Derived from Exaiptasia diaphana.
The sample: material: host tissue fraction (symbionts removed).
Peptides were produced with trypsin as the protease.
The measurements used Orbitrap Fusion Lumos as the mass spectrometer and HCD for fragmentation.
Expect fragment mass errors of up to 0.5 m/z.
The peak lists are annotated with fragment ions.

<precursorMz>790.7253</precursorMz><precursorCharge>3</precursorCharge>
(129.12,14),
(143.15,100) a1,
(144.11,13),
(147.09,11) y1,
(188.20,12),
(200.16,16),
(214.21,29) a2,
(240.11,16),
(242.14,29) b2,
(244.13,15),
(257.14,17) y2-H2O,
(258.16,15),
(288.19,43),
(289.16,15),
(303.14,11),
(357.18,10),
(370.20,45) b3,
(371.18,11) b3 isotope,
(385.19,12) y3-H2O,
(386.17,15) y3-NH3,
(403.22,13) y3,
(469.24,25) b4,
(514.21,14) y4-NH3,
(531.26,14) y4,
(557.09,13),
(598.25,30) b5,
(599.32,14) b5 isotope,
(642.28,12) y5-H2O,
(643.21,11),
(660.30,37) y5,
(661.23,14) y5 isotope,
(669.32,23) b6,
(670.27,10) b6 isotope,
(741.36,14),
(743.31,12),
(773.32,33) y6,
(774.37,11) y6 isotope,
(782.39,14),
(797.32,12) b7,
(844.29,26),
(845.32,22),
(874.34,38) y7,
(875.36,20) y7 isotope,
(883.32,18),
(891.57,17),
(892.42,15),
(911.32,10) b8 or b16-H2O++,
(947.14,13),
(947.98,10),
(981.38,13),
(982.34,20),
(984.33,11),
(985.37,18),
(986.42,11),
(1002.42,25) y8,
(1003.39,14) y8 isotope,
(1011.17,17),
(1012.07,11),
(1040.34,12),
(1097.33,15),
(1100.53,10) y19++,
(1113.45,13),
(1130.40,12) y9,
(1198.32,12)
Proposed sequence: (cam)-IAQVEAQNEEAQQTIEQQQK (probable, 90%)
Chemical formula: C97H160N30O39
Calculated monoisotopic mass: 2369.1459 Da
Mass error: +3.4 ppm
Bonds covered: 15 of 19
Protein match: Uncharacterized protein (A0A913WWE5)
Residues: 2174-2193
Observed mass: 2369.154 Da
Order taken from the database: N8-A11